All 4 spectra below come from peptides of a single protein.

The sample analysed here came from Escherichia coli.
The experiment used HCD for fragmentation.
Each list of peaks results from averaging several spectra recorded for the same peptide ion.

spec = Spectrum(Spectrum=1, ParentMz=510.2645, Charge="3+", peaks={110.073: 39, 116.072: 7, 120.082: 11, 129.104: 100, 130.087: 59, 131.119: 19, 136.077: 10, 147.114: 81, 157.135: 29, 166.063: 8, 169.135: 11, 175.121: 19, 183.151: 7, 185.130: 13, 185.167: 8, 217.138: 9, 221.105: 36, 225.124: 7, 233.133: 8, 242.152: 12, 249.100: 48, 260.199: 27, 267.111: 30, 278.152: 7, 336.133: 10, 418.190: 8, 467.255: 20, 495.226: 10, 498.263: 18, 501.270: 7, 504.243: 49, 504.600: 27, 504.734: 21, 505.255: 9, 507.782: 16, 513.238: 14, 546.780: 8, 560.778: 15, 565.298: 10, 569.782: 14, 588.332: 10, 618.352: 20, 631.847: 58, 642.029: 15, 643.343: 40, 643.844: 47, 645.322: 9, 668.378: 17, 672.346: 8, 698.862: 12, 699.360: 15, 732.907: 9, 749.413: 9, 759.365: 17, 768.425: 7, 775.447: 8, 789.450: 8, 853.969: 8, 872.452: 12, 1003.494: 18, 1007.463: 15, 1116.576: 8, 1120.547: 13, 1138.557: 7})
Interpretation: EHSATRIDDLMLK (99%)
Peak annotations: 147.114 is y1, 260.199 is y2, 588.332 is y10(2+), 631.847 is y11(2+), 467.255 is y12(3+), 267.111 is b2, 513.238 is b9(2+), 1138.557 is b10, 569.782 is b10(2+), 129.104 is y1-H2O, 130.087 is y1-NH3, 249.100 is b2-H2O, 336.133 is b3-H2O, 1007.463 is b9-H2O, 1120.547 is b10-H2O, 560.778 is b10-H2O(2+), 110.073 is immonium H

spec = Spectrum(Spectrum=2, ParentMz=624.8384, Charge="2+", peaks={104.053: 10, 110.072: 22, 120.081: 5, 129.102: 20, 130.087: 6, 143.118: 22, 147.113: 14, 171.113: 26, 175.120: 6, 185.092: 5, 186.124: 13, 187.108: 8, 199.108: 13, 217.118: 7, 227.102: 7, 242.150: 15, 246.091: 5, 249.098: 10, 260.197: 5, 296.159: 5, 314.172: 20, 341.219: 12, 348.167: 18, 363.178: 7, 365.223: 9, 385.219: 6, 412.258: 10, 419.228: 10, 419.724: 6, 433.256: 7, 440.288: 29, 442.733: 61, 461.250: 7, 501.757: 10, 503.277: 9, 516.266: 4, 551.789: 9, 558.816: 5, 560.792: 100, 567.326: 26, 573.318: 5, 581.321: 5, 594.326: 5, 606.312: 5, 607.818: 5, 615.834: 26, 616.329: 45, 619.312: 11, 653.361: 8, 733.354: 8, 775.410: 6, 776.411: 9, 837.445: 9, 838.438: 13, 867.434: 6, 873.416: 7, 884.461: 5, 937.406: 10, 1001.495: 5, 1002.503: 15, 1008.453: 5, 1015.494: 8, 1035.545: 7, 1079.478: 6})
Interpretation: DVIRREDFAK (99%)
Peak annotations: 147.113 is y1, 365.223 is y3, 461.250 is y7(2+), 567.326 is y9(2+), 385.219 is b6(2+), 884.461 is b7, 442.733 is b7(2+), 516.266 is b8(2+), 551.789 is b9(2+), 129.102 is y1-H2O, 130.087 is y1-NH3, 558.816 is y9-NH3(2+), 867.434 is b7-NH3, 187.108 is a2, 615.834 is precursor-H2O(2+), 616.329 is precursor-NH3(2+), 120.081 is immonium F

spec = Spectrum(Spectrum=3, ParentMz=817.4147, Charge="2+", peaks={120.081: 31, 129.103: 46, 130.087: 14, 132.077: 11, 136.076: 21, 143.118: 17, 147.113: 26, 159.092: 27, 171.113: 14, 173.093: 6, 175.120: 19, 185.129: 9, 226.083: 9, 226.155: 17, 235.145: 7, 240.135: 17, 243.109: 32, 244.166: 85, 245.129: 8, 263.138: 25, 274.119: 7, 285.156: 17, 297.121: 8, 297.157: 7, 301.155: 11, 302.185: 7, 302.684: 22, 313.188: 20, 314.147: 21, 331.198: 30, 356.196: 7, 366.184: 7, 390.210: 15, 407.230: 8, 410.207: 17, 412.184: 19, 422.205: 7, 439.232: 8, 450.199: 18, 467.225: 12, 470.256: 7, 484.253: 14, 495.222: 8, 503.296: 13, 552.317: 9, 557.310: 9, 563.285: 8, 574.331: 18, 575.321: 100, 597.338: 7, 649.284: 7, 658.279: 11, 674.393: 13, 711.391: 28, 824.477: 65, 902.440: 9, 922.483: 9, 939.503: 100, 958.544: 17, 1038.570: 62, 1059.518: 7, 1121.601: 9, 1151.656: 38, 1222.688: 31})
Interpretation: E[Glu->pyro-Glu]KGDTYGNLVPFSPK (99%)
Peak annotations: 147.113 is y1, 244.166 is y2, 331.198 is y3, 575.321 is y5, 674.393 is y6, 958.544 is y9, 1121.601 is y10, 240.135 is b2, 297.157 is b3, 412.184 is b4, 1059.518 is b10, 129.103 is y1-H2O, 130.087 is y1-NH3, 226.155 is y2-H2O, 313.188 is y3-H2O, 557.310 is y5-H2O, 495.222 is b5-H2O, 658.279 is b6-H2O, 285.156 is internal-GNL, 301.155 is internal-KGD, 120.081 is immonium F, 136.076 is immonium Y

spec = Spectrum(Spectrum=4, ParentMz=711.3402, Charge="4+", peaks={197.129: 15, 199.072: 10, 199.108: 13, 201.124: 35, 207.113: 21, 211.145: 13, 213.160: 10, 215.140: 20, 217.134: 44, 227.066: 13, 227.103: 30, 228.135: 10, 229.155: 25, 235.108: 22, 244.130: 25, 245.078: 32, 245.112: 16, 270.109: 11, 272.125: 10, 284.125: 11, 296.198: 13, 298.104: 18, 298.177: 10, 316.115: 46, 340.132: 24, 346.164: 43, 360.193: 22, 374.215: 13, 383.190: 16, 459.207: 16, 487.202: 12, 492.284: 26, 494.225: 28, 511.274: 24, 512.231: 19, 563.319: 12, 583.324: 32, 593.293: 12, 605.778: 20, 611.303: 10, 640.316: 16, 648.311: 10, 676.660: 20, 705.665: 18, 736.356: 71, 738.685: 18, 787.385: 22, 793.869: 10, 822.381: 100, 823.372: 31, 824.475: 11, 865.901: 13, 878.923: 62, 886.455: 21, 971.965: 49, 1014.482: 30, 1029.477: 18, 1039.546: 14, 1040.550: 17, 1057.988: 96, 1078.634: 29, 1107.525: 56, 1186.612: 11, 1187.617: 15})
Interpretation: EDALTVVGDWLGDARENDVFEHAGAR (99%)
Peak annotations: 374.215 is y4, 511.274 is y5, 640.316 is y6, 787.385 is y7, 886.455 is y8, 736.356 is y13(2+), 793.869 is y14(2+), 822.381 is y15(2+), 878.923 is y16(2+), 971.965 is y17(2+), 648.311 is y17(3+), 1029.477 is y18(2+), 1057.988 is y19(2+), 705.665 is y19(3+), 1107.525 is y20(2+), 738.685 is y20(3+), 245.078 is b2, 316.115 is b3, 227.066 is b2-H2O, 298.104 is b3-H2O, 512.231 is b5-H2O, 611.303 is b6-H2O, 197.129 is internal-LT-H2O, 201.124 is internal-TV, 215.140 is internal-LT, 272.125 is internal-VGD

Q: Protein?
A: Fe(3+) dicitrate transport protein FecA (fecA, P13036).

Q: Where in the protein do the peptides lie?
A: EDALTVVGDWLGDARENDVFEHAGAR (112-137), DVIRREDFAK (138-147), EHSATRIDDLMLK (307-319), EKGDTYGNLVPFSPK (652-666).

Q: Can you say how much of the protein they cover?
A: They cover 8% of the protein, 64 of its 774 residues.